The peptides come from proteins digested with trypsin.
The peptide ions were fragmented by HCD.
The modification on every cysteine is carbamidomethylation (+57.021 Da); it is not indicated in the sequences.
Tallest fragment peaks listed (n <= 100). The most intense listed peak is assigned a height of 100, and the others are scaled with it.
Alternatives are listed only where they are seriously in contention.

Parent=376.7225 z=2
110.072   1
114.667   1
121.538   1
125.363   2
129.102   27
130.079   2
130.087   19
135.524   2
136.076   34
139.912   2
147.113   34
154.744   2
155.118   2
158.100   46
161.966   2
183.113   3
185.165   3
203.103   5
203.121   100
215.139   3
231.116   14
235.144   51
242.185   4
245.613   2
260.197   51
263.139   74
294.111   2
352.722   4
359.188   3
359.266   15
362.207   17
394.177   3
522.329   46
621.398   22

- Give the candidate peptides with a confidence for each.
  MVYVIK
Estimated probability: 0.99

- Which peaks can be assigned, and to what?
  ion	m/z
y1	147.113
y2	260.197
y3	359.266
y4	522.329
y5	621.398
b2	231.116
b3	394.177
y1-H2O	129.102
y1-NH3	130.087
y2-H2O	242.185
a2	203.121
int VY-CO	235.144
int VY	263.139
int VYV	362.207
Y immonium	136.076

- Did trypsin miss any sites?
  Missed sites: 0.

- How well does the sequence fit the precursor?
  m/z calculated: 376.7224. Resulting error: +0.3 ppm.

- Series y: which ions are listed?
  y1, y2, y3, y4 and y5.